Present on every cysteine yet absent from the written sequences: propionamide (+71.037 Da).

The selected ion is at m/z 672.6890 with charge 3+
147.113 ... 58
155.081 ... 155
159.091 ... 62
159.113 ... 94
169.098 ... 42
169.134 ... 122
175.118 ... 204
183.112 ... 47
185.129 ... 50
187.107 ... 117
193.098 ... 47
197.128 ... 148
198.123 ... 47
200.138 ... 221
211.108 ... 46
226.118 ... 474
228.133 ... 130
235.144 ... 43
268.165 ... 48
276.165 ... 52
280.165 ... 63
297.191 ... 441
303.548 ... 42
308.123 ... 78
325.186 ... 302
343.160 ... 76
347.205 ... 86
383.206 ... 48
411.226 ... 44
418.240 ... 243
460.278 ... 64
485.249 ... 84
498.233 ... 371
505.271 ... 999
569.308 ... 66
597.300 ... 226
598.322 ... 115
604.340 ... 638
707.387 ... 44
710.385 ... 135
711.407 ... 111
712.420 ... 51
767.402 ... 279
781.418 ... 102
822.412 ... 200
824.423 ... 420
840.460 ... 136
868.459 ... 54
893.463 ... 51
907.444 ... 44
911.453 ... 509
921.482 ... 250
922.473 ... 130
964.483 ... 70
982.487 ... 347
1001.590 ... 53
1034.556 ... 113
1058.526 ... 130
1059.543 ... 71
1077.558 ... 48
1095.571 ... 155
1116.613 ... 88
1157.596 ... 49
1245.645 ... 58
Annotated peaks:
y1 +R	175.118
y2 +T	276.165
y3 +A	347.205
y4 +A	418.240
y5 +S	505.271
y6 +V	604.340
y7 +Y	767.402
y8 +G	824.423
y9 +S	911.453
y10 +A	982.487
y11 +L	1095.571
b2 +GP	155.081
b3 +A	226.118
b4 +V	325.186
b7 +PVW	707.387
b8 +D	822.412
b9 +V	921.482
b10 +L	1034.556
y10-H2O	964.483
y11-H2O	1077.558
a3	198.123
a4	297.191
VS-CO internal	159.113
PA internal	169.098
VP-CO internal	169.134
LA internal	185.129
VS internal	187.107
VP internal	197.128
PAV internal	268.165
SGY internal	308.123
PVW internal	383.206
PVWD internal	498.233
PVWDV internal	597.300
PVWDVL internal	710.385
W immonium	159.091
Matches:
1. GPAVPVWDVLASGYVSAATR	near certain, 99%
Molecular formula: C92H142N24O27
Precursor error: -1.2 ppm
Explained intensity: 77%
Bond coverage: 16 of 19
From protein: Epiplakin 1 (EPPK1, A0A3Q1LMV9)
Taxon: Bos taurus
Precursor neutral mass: 2015.045 Da
Order taken from the database: G1-P2, P5-W7

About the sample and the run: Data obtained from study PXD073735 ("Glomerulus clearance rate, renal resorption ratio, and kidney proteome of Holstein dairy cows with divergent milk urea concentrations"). The sample was obtained from Bos taurus. Conditions of this sample: strain: German Holstein; material: kidney cortex and medulla; medium: total mixed ration, 15% crude protein. The proteins had been digested by trypsin. Analysis was carried out on Q Exactive HF.